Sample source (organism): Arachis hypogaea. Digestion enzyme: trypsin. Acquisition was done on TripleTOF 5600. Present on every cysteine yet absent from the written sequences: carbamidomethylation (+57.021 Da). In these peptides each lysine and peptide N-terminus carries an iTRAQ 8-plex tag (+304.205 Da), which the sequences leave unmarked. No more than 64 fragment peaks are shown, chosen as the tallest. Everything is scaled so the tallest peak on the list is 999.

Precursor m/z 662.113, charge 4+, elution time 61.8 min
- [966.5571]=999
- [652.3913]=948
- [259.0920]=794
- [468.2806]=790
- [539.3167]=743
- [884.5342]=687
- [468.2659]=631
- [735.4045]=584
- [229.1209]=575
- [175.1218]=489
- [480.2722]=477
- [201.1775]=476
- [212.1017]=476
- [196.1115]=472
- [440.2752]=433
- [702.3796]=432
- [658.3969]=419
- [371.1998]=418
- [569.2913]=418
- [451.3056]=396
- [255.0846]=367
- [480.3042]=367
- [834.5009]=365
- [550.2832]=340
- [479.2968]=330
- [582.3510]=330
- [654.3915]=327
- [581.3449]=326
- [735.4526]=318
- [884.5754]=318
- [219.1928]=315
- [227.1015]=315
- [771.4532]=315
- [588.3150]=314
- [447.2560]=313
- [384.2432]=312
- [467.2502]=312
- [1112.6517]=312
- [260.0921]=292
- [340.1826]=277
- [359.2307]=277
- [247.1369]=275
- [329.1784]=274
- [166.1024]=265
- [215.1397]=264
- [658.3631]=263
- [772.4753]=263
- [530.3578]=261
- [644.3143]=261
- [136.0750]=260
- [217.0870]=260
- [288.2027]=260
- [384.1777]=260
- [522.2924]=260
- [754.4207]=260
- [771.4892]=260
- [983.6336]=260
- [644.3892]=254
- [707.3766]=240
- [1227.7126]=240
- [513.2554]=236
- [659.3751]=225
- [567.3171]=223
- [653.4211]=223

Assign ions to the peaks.
136.08 = Y immonium | 175.12 = y1 | 288.20 = y2 | 371.20 = int(IEQ) | 440.28 = a1 | 468.28 = b1 | 581.34 = b2 | 652.39 = b3 | 658.40 = y5 | 735.45 = b4-H2O | 754.42 = y6-NH3 | 771.49 = y6 | 834.50 = b5-H2O | 884.58 = y7 | 966.56 = b6 | 983.63 = y8 | 1112.65 = y9 | 1227.71 = y10

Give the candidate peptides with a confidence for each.
YLATVNPELIDEVLIEQLIR
Match probability: 99%

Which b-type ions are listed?
b1, b2, b3 and b6.

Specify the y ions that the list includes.
y1, y2, y5, y6, y7, y8, y9 and y10.

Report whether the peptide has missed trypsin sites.
There are none.